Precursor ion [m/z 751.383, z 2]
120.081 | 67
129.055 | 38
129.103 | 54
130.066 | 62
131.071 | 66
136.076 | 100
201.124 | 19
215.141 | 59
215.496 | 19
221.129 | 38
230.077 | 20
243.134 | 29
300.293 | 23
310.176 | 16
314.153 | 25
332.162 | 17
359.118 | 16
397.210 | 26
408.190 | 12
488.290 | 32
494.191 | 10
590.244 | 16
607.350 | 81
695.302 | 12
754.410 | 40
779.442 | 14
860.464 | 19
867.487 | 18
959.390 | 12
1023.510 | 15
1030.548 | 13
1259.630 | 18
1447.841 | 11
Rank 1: IEDNYLFPISYK (99%)
Mods: none; Elemental formula: C72H104N14O21; Calculated mass: 1500.7500 Da; Backbone bonds with an ion: 7 of 11; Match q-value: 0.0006; Protein's organism: Plasmodium falciparum; Residues whose order the peaks leave open: I1-E2, D3-N4, P8-I9, Y11-K12
Peak identities:
120.081 | 67 [imm. F]
129.055 | 38 [?]
129.103 | 54 [y(1)-H2O]
130.066 | 62 [?]
131.071 | 66 [?]
136.076 | 100 [imm. Y]
201.124 | 19 [int(IS)]
215.141 | 59 [a(2)]
215.496 | 19 [?]
221.129 | 38 [?]
230.077 | 20 [int(DN)]
243.134 | 29 [b(2)]
300.293 | 23 [?]
310.176 | 16 [y(2)]
314.153 | 25 [?]
332.162 | 17 [?]
359.118 | 16 [int(EDN)]
397.210 | 26 [y(3)]
408.190 | 12 [?]
488.290 | 32 [?]
494.191 | 10 [?]
590.244 | 16 [?]
607.350 | 81 [y(5)]
695.302 | 12 [?]
754.410 | 40 [y(6)]
779.442 | 14 [?]
860.464 | 19 [?]
867.487 | 18 [y(7)]
959.390 | 12 [?]
1023.510 | 15 [?]
1030.548 | 13 [y(8)]
1259.630 | 18 [y(10)]
1447.841 | 11 [?]

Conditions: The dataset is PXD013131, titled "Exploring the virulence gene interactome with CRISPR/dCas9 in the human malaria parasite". The origin of the sample is Plasmodium falciparum 3D7. The study identifies proteins associated with var virulence gene regulatory elements in Plasmodium falciparum by targeting a tagged, catalytically inactive Cas9 to var promoters or introns, cross-linking, and immunoprecipitating chromatin for label-free proteomics. A non-targeted dCas9 strain served as background control, with replicate immunoprecipitations per strain. Recorded for this sample: strain: 3D7. Digestion enzyme: trypsin. The instrument was Q Exactive HF-X, and the fragmentation method was HCD.